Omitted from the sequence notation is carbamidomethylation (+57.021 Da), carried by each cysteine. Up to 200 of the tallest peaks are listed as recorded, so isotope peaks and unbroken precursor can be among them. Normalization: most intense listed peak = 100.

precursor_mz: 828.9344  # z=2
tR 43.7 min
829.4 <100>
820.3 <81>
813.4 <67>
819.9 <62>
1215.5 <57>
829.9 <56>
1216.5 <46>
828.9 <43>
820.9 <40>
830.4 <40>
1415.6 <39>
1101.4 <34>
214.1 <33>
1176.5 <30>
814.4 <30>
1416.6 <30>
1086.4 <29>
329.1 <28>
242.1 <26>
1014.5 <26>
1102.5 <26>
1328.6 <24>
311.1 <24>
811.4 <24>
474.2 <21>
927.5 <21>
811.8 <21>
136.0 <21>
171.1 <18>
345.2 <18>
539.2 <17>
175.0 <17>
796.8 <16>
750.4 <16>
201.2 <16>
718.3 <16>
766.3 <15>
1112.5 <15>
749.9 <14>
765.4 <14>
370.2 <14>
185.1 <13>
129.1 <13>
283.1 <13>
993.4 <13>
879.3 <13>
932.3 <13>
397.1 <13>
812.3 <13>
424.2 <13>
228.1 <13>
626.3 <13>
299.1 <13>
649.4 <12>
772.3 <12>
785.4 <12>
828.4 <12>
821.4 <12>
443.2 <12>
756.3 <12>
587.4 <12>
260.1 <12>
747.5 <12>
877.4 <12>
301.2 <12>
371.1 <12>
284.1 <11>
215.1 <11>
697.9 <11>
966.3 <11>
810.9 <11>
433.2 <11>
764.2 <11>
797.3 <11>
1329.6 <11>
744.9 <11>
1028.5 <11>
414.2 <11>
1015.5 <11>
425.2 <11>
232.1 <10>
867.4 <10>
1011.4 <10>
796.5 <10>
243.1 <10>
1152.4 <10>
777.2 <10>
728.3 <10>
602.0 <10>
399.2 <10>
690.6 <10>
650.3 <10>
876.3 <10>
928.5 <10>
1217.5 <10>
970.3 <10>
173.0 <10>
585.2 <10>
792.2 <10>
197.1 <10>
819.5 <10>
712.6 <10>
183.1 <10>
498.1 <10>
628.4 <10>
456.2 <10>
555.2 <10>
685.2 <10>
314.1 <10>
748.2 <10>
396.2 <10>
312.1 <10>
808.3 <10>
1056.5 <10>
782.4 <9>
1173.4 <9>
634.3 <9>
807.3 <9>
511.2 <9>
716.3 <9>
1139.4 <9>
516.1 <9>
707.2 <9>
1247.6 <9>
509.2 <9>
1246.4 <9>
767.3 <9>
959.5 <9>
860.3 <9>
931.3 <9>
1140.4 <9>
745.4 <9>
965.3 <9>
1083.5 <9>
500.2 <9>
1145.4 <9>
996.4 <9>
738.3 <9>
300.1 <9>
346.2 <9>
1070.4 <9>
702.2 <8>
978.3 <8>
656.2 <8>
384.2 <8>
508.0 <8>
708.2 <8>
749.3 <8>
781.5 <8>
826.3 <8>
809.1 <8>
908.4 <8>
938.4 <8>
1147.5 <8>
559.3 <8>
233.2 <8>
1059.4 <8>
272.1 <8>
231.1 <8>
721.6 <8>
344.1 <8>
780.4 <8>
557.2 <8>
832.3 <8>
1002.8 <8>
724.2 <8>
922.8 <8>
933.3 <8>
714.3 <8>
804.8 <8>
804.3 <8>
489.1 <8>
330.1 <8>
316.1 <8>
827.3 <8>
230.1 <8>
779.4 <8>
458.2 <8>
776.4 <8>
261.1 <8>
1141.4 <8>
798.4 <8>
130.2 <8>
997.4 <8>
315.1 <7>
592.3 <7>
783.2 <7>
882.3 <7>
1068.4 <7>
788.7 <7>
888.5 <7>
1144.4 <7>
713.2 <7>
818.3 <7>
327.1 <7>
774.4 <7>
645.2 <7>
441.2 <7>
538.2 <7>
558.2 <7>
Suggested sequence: QLSINSSNPELEIGR (very strong, 99%)
PTMs: none; Monoisotopic mass: 1655.8479 Da; Error: +3.9 ppm; Neutral mass: 1655.854 Da
Identified fragments: 820.3 prec-H2O++; 813.4 y(7)+; 1215.5 y(11)+; 1216.5 y(11)+ isotope; 1415.6 y(13)+; 1101.4 y(10)+; 214.1 a(2)+; 814.4 y(7)+ isotope; 1416.6 y(13)+ isotope; 329.1 b(3)+; 242.1 b(2)+; 1014.5 y(9)+; 1102.5 y(10)+ isotope; 1328.6 y(12)+; 311.1 b(3)-H2O+; 474.2 y(4)+; 927.5 y(8)+; 345.2 y(3)+; 539.2 b(5)-NH3+; 175.0 y(1)+; 424.2 b(4)-H2O+; 587.4 y(5)+; 301.2 a(3)+; 1329.6 y(12)+ isotope; 414.2 a(4)+; 1015.5 y(9)+ isotope; 232.1 y(2)+; 928.5 y(8)+ isotope; 456.2 y(4)-H2O+; 716.3 y(6)+; 1070.4 b(10)+; 826.3 b(8)-H2O+; 327.1 y(3)-H2O+

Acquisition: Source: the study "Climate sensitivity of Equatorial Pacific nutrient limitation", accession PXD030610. Sample details: organism: marine plankton community; material: filtered near-surface seawater particles. The protease used was trypsin. Run on Orbitrap Fusion. Fragments were measured at unit resolution, so match them within 0.5 m/z.